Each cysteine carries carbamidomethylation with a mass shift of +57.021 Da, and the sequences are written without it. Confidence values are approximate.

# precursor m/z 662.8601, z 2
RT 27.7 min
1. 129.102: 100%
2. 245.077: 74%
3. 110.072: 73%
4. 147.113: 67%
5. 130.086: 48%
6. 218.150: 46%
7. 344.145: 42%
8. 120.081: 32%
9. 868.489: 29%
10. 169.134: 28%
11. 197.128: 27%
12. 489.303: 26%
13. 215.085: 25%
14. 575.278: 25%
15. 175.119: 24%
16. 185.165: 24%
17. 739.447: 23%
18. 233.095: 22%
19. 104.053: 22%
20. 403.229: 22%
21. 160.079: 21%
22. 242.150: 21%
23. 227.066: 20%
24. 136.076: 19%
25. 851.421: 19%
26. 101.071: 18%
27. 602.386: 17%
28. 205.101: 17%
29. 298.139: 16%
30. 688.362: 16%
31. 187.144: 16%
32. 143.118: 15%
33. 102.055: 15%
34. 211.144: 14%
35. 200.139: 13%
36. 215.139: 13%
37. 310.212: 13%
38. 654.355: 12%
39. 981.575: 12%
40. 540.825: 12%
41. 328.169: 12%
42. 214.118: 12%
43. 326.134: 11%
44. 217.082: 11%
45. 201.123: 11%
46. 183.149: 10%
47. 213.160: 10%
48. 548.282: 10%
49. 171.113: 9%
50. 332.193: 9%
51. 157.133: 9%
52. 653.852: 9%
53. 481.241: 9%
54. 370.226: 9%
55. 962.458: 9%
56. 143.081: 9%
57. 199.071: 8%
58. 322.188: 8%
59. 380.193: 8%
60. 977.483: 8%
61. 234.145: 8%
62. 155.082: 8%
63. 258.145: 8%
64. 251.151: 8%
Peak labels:
y1 147.113
y2 218.150
y5 489.303
y6 602.386
y7 739.447
y7^2 370.226
y8 868.489
y9 981.575
y10^2 540.825
b2 245.077
b3 344.145
y1-H2O 129.102
y1-NH3 130.086
y2-H2O 200.139
y2-NH3 201.123
b2-H2O 227.066
b3-H2O 326.134
a1 102.055
a2 217.082
p-H2O^2 653.852
int. LG-CO 143.118
int. LG 171.113
int. VI-CO 185.165
int. TI-CO 187.144
int. TI-H2O 197.128
int. VI 213.160
int. TI 215.139
int. HL 251.151
int. IEH 380.193
H immonium 110.072
p-H2O^2 isotope 654.355
Best candidate: EDVIEHLGTIAK
Assignment confidence: 0.99
Alternatives: none close
Formula: C58H97N15O20; From protein: Chaperone protein HtpG (htpG, B6EHJ9); Position in protein: 93-104; Observed mass: 1323.706 Da
Looks chimeric with: MTIQYLGDAGQK, charge 2, m/z 662.83; its peaks: b2 233.095, y3 332.193, y4 403.229, y6 575.278, y7 688.362, y8 851.421

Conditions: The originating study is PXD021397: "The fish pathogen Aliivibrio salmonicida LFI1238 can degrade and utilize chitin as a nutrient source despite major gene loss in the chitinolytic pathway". The sample material stems from Aliivibrio salmonicida LFI1238. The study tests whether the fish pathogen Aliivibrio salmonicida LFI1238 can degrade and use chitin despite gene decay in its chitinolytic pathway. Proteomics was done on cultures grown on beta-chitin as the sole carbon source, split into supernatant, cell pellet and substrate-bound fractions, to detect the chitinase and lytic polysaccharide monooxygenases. Recorded for this sample: strain: LFI1238; medium: minimal medium with 1% beta-chitin as sole carbon source; time: mid-exponential phase. The protease used was trypsin. The peptide ions were fragmented by HCD; the mass spectrometer was Q Exactive.